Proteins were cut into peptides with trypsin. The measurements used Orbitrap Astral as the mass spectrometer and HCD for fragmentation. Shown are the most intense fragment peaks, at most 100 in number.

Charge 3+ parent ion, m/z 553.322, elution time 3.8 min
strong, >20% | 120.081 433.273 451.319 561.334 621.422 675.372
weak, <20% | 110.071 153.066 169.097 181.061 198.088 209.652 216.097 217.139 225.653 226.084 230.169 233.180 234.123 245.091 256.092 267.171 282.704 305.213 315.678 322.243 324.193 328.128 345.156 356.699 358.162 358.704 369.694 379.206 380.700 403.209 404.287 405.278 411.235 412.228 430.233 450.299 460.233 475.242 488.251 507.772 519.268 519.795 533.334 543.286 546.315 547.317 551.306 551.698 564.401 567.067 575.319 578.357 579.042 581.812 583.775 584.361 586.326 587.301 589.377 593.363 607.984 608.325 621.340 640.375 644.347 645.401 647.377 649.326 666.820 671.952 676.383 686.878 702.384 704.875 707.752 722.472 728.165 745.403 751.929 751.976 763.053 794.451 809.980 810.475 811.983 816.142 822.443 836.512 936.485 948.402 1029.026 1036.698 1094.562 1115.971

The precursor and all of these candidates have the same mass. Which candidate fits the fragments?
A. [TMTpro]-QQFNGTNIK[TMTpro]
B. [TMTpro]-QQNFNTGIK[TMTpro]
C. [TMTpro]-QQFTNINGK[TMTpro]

B: [TMTpro]-QQNFNTGIK[TMTpro]. Looking at matched b and y ions, we get 8 for A, 12 for B and 3 for C.

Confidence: confident, 99%
Fragment assignments: 451.319 y1, 120.081 imm. F, 433.273 b1, 675.372 b3, 621.422 y3, 561.334 b2, 305.213 tag ion, 547.317 p-H2O+++, 564.401 y2, 822.443 b4, 722.472 y4, 794.451 a4, 647.377 a3, 936.485 b5, 533.334 a2, 198.088 NT-H2O internal, 282.704 y2++, 216.097 NT internal, 1094.562 b7, 836.512 y5, 405.278 a1